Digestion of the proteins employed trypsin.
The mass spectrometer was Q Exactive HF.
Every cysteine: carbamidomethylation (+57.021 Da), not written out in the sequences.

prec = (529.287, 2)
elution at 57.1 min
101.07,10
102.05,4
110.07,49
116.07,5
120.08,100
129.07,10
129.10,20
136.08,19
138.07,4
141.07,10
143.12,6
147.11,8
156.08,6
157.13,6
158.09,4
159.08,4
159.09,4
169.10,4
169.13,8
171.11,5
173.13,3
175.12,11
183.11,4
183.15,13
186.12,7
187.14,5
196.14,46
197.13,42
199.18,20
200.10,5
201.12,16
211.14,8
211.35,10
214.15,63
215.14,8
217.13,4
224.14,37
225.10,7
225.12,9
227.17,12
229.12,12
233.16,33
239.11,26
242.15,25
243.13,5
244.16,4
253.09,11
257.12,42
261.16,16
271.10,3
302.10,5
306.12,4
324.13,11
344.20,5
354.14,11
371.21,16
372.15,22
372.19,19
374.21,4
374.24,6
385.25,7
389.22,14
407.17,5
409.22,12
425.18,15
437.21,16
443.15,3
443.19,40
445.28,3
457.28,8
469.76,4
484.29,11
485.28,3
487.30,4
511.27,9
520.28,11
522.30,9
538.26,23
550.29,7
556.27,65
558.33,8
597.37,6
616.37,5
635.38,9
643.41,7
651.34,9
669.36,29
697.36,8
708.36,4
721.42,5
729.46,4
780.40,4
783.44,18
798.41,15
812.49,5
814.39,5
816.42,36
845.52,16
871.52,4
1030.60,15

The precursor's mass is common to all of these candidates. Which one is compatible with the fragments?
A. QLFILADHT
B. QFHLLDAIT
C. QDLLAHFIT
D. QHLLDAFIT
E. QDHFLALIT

A; QLFILADHT.

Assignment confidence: very strong, 99%
Matched peaks:
257.12  y2
372.15  y3
443.19  y4
556.27  y5
669.36  y6
816.42  y7
242.15  b2
389.22  b3
469.76  b8 2+
102.05  y1-H2O
239.11  y2-H2O
354.14  y3-H2O
425.18  y4-H2O
538.26  y5-H2O
651.34  y6-H2O
798.41  y7-H2O
224.14  b2-H2O
225.12  b2-NH3
371.21  b3-H2O
372.19  b3-NH3
484.29  b4-H2O
485.28  b4-NH3
597.37  b5-H2O
783.44  b7-H2O
101.07  a1
214.15  a2
520.28  precursor-H2O 2+
199.18  internal-IL-CO
225.10  internal-DH-CO
227.17  internal-IL
233.16  internal-LF-CO
253.09  internal-DH
261.16  internal-LF
324.13  internal-ADH
374.24  internal-LFI
437.21  internal-LADH
445.28  internal-FILA
110.07  imm. H
120.08  imm. F